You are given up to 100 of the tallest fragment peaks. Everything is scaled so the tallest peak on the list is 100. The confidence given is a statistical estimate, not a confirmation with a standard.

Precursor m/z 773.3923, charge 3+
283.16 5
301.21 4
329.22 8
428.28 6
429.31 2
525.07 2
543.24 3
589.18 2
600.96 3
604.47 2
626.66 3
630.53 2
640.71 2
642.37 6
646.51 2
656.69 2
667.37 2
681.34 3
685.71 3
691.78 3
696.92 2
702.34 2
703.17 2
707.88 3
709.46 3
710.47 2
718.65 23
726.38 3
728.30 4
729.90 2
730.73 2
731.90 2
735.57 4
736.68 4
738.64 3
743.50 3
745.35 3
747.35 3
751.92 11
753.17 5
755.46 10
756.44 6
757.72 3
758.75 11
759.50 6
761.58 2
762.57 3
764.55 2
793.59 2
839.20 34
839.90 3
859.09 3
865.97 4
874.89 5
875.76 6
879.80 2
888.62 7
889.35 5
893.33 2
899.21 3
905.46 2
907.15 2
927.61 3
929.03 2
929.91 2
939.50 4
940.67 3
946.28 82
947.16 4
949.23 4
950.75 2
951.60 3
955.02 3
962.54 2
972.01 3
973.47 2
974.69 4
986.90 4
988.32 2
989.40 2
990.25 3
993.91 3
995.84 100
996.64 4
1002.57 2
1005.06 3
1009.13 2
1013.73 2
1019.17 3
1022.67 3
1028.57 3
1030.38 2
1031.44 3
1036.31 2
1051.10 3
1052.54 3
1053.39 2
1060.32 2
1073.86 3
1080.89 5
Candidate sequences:
1. (carb)-DGLVDVLQGEYNLLNREAEK - 85%
2. something else - 15%
Elemental formula: C99H160N28O36
Monoisotopic mass: 2317.1550 Da
Precursor error: +0.0 ppm
Share of listed intensity explained: 49%
Bonds covered: 6 of 19
Taxon: Bacillus subtilis
Precursor neutral mass: 2317.155 Da
Stretches of unproven order: D1-L3, G9-K20
Peak assignments: 428.28 [b4], 429.31 [b4 M+1], 543.24 [b5], 642.37 [b6], 718.65 [y12^2+], 755.46 [b7], 756.44 [b7 M+1], 839.20 [y14^2+], 946.28 [y16^2+], 995.84 [y17^2+]

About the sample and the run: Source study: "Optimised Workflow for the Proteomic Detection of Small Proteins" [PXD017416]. Biological source: Bacillus subtilis subsp. subtilis str. 168. Sample details: strain: 168 trp+; material: cells; extract: Lys-C digest; method: LTQ Orbitrap Elite, CID. Which fragmentation method? CID. MS2 resolution: low (0.5 m/z tolerance).